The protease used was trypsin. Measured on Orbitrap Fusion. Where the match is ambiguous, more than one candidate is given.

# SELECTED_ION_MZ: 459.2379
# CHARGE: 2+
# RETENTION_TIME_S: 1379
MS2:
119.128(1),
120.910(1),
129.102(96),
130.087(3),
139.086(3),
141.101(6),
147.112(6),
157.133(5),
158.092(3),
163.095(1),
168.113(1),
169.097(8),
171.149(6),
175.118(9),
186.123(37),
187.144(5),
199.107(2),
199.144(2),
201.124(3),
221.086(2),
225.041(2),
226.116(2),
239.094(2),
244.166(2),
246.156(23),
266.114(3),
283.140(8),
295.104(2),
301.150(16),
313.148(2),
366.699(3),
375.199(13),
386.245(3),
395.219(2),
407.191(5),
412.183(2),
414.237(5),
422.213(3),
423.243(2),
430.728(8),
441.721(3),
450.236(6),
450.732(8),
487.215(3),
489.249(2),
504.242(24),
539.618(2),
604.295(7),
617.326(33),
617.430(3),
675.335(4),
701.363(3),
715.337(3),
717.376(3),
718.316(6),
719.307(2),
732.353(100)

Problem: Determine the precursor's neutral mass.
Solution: 916.461 Da, i.e. (m/z − 1.00728) × 2.

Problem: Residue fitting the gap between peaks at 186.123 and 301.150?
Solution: Observed difference: 115.027. Matching residue: aspartate (D). Residue mass: 115.027.

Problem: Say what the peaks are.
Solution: {"175.118": "y1", "246.156": "y2", "375.199": "y3", "504.242": "y4", "617.326": "y5", "732.353": "y6", "430.728": "y7^2+", "186.123": "b2", "301.150": "b3", "414.237": "b4", "158.092": "y1-17", "487.215": "y4-17", "422.213": "y7-17^2+", "168.113": "b2-18", "169.097": "b2-17", "283.140": "b3-18", "199.107": "b4-17^2+", "450.236": "precursor-18^2+"}

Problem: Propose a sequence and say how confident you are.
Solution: GKDLEEAR
How sure: firm

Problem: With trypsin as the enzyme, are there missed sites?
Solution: 1: after K2.